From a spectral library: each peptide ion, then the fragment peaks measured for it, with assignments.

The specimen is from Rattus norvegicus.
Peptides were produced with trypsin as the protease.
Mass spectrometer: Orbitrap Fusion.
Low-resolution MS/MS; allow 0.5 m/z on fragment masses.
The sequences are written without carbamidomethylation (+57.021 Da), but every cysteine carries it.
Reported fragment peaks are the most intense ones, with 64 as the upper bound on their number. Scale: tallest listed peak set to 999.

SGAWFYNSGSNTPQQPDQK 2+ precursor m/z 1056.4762
129.11	162	y1-H2O
136.08	82	immonium Y
145.01	75	b2
159.17	869	immonium W
175.15	103	?
187.08	94	?
202.11	87	?
213.17	88	?
216.11	169	b3
226.12	130	?
240.14	66	?
242.21	80	?
243.18	85	?
244.12	84	?
257.12	201	y2-H2O
258.14	325	y2-NH3
275.23	265	y2
283.17	93	?
289.09	71	?
306.17	124	?
313.16	80	?
318.11	100	?
334.12	167	?
335.17	74	?
337.20	97	?
341.16	175	?
354.17	276	?
355.17	111	?
359.20	72	?
363.12	93	?
374.25	206	a4
390.27	130	y3
402.22	272	b4
425.31	82	?
426.26	84	?
452.37	76	?
469.21	143	y4-H2O
470.23	71	?
487.23	999	y4
488.27	226	y4 M+1
504.26	92	?
521.36	129	a5
526.27	76	?
531.19	89	b5-H2O
544.31	67	?
549.25	193	b5
566.23	155	?
597.29	129	y5-H2O
598.27	283	y5-NH3
695.35	75	b6-NH3
712.35	134	b6
724.34	71	?
774.44	125	?
823.45	101	y7-NH3
840.51	727	y7
841.54	184	y7 M+1
941.55	129	y8
942.64	91	y8 M+1
1038.48	87	y9-NH3
1039.62	122	?
1199.58	140	y11
1286.70	76	y12
1372.73	102	?
1373.77	85	?
Probability correct: 0.99

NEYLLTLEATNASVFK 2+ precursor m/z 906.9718
129.02	102	y1-H2O
136.13	494	immonium Y
147.13	209	y1
187.12	86	?
199.05	129	?
200.17	276	?
215.27	100	?
216.11	259	a2
226.12	164	b2-H2O
227.13	102	?
228.16	440	?
244.12	561	b2
245.10	125	?
249.12	134	?
258.12	151	?
262.03	88	?
277.11	131	y2-NH3
294.11	151	y2
310.17	195	?
341.23	289	?
344.95	105	?
358.18	69	?
371.21	96	?
379.13	73	a3
381.20	267	?
389.12	79	b3-H2O
390.04	144	?
393.40	142	y3
395.23	78	?
407.14	999	b3
408.16	183	b3 M+1
409.29	79	?
410.24	367	y8-H2O²⁺
411.14	104	?
427.23	83	?
428.26	214	?
437.19	69	?
469.32	75	?
473.27	72	?
480.28	247	y4
481.20	91	y4 M+1
509.28	186	?
520.28	121	b4
521.26	80	?
535.33	115	?
551.26	94	y5
567.43	276	?
598.49	95	?
680.38	133	?
767.57	77	?
837.53	110	y8
838.51	70	y8 M+1
865.34	122	?
922.95	71	?
932.55	72	?
966.48	215	y9
1019.78	70	?
1037.41	166	?
1079.58	102	y10
1080.56	88	y10 M+1
1180.69	155	y11
1181.64	129	y11 M+1
1293.81	139	y12
1294.78	89	y12 M+1
Probability correct: 0.99